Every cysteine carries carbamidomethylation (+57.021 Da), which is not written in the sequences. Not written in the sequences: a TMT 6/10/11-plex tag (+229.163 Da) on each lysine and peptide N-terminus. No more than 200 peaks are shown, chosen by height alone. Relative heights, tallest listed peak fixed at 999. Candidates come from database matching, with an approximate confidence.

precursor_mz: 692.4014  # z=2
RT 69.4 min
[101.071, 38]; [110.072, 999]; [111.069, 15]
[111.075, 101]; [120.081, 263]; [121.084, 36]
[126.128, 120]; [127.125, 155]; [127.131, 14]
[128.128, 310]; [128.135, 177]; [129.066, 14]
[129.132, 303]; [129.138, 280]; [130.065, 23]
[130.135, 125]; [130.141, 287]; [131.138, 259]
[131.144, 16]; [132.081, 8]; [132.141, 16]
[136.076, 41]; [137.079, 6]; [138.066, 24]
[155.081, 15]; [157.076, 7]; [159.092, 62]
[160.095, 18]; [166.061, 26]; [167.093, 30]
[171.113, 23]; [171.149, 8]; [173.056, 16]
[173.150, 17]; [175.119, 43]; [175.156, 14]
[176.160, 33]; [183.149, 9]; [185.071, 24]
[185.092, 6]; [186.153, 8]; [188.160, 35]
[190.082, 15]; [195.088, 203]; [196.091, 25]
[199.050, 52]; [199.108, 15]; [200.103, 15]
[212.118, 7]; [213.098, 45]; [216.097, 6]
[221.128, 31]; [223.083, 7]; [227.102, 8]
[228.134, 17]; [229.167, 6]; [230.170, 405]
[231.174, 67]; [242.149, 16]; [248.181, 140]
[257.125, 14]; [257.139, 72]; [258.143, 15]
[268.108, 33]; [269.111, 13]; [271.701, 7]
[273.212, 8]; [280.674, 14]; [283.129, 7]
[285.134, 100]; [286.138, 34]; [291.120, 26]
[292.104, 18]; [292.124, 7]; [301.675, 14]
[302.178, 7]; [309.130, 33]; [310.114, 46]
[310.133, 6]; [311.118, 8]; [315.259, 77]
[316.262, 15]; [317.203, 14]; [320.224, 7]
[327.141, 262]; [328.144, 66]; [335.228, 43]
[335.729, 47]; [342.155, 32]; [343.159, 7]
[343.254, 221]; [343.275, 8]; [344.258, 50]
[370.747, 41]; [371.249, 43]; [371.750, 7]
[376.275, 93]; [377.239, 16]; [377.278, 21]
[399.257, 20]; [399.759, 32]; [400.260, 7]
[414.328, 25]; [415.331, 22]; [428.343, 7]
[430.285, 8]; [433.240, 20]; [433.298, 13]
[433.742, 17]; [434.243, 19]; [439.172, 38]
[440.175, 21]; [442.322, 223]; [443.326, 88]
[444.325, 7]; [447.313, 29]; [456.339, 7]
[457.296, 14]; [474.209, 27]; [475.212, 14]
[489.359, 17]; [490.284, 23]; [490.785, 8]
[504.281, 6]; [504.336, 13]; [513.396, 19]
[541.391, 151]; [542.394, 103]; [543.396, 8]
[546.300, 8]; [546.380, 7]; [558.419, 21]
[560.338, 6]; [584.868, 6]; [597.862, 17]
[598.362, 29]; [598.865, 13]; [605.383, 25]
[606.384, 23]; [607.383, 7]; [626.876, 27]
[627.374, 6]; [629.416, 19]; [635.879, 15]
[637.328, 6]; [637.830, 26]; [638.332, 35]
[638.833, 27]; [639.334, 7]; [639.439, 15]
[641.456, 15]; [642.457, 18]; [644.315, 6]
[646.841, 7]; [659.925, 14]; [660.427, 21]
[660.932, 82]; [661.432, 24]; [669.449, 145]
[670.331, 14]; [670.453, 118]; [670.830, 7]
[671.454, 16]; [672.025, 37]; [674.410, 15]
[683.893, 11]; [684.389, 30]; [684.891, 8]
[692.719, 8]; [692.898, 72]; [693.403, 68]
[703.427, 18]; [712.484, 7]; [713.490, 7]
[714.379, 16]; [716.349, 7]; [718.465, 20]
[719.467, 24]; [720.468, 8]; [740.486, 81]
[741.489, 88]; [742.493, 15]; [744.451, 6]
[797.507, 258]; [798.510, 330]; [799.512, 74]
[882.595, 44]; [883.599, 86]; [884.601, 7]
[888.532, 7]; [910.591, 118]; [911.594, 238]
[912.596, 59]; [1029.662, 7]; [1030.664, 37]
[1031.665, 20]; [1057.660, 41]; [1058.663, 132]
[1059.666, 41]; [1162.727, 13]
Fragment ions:
190.082 y2
327.141 y3
474.209 y4
644.315 y6
343.254 b1
442.322 b2
541.391 b3
669.449 b4
740.486 b5
797.507 b6
910.591 b7
1057.660 b8
597.862 b9++
173.056 y2-NH3
309.130 y3-H2O
310.114 y3-NH3
315.259 a1
414.328 a2
513.396 a3
641.456 a4
882.595 a7
1029.662 a8
683.893 p-NH3++
129.066 internal AG
167.093 internal HG-CO
171.113 internal GL
195.088 internal HG
200.103 internal QA
228.134 internal VQ
242.149 internal AGL
257.125 internal QAG
257.139 internal FH-CO
285.134 internal FH
342.155 internal FHG
101.071 imm Q
110.072 imm H
120.081 imm F
230.170 whole tag
126.128 tag reporter
127.125 tag reporter
127.131 tag reporter
128.128 tag reporter
128.135 tag reporter
129.132 tag reporter
129.138 tag reporter
130.135 tag reporter
130.141 tag reporter
131.138 tag reporter
131.144 tag reporter
111.075 imm H isotope
121.084 imm F isotope
132.141 tag reporter isotope
196.091 internal HG isotope
231.174 whole tag isotope
258.143 internal FH-CO isotope
286.138 internal FH isotope
310.133 y3-H2O isotope
311.118 y3-NH3 isotope
316.262 a1 isotope
328.144 y3 isotope
343.159 internal FHG isotope
344.258 b1 isotope
443.326 b2 isotope
444.325 b2 2nd isotope
475.212 y4 isotope
542.394 b3 isotope
543.396 b3 2nd isotope
670.453 b4 isotope
671.454 b4 2nd isotope
First choice: LVVQAGLFHGN
Match probability: 99%
Alternatives: n/a
Modifications: only the fixed ones; Precursor error: +0.7 ppm; Explained intensity: 66%; Bonds covered: 9 of 10

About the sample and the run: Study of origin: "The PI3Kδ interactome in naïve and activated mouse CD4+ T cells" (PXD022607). Sampled organism(s): Mus musculus. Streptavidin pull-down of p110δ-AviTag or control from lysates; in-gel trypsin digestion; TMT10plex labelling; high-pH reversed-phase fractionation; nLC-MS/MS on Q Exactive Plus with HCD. Recorded for this sample: material: CD4+ T cell blasts; extract: streptavidin affinity purification; mixed: p110δ-AviTag vs control pull-down, unstimulated vs TCR-stimulated. Digestion of the proteins employed trypsin. Instrument used: Q Exactive Plus. Fragmentation used: HCD.